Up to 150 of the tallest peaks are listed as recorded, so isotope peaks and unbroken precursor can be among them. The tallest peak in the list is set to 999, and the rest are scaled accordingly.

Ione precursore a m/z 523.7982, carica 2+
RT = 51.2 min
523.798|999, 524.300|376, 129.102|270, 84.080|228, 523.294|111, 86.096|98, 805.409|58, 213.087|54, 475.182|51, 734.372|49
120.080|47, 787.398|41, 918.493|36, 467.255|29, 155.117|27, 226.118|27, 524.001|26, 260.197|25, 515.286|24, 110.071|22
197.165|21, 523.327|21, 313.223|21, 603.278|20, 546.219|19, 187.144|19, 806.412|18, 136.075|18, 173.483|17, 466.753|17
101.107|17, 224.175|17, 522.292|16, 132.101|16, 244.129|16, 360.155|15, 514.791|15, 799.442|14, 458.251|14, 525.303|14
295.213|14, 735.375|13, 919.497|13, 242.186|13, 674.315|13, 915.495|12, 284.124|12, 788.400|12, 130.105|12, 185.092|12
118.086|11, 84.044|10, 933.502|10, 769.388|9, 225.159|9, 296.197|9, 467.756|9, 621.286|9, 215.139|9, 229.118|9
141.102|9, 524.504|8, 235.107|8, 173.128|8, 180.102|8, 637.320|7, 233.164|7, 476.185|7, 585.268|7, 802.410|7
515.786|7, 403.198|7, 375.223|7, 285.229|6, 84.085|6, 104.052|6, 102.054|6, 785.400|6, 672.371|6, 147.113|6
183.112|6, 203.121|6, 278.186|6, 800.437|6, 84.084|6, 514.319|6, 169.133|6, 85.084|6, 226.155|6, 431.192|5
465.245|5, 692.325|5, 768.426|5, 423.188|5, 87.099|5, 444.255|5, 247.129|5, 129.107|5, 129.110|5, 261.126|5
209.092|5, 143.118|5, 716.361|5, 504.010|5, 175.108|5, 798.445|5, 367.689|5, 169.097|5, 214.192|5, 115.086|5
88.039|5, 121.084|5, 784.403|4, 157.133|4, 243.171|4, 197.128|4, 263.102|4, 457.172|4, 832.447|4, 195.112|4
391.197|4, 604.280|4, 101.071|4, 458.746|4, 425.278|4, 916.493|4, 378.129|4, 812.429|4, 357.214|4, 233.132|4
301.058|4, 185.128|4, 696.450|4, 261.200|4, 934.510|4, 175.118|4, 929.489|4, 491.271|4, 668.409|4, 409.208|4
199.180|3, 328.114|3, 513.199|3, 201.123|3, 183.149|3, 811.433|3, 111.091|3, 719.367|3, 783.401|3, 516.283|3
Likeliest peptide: KLAPDFDKI
Match confidence: almost certain
Modifications: none; Calculated mass: 1045.5808 Da; Intensity explained: 67%; Bonds covered: 7 of 8; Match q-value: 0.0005; Protein match: Dynamin-like GTPase OPA1, mitochondrial (OPA1, O60313); Residues: 164-172; Neutral mass: 1045.582 Da; Residues the ladder does not order: D5-F6
What each peak is:
84.080,imm(K-NH3)
85.084,imm(K-NH3) M+1
86.096,imm(L/I)
87.099,imm(L/I) M+1
88.039,imm(D)
101.107,a1
120.080,imm(F)
121.084,imm(F) M+1
132.101,y1
197.128,b4-NH3++
214.192,a2
224.175,b2-H2O
225.159,b2-NH3
242.186,b2
243.171,y2-NH3
260.197,y2
261.200,y2 M+1
284.124,internal APD
285.229,a3
295.213,b3-H2O
296.197,b3-NH3
313.223,b3
357.214,y3-H2O
360.155,internal PDF
367.689,y6++
375.223,y3
378.129,internal DFD
391.197,internal FDK
431.192,internal APDF
458.251,b8++
475.182,internal PDFD
476.185,internal PDFD M+1
514.791,parent-H2O++
515.286,parent-NH3++
515.786,parent-NH3++ M+1
516.283,parent-NH3++ M+2
523.798,parent++
524.300,parent++ M+1
603.278,internal PDFDK
604.280,internal PDFDK M+1
637.320,y5
672.371,b6
716.361,y6-H2O
734.372,y6
735.375,y6 M+1
769.388,b7-H2O
787.398,b7
788.400,b7 M+1
805.409,y7
806.412,y7 M+1
915.495,b8
916.493,b8 M+1
918.493,y8
919.497,y8 M+1

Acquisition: Sampled organism(s): Homo sapiens. The sample: run type: fraction series; strain: SK-N-MC expressing HLA-A*02:01; material: cells; health: Ewing sarcoma; treatment: interferon gamma; dose: 100 IU/mL; time: 24 h; extract: HLA class I peptides (bb7.2 immunoprecipitation); fraction: 10. No protease step here; the peptides were measured undigested. The peptide ions were fragmented by HCD; the mass spectrometer was Orbitrap Fusion.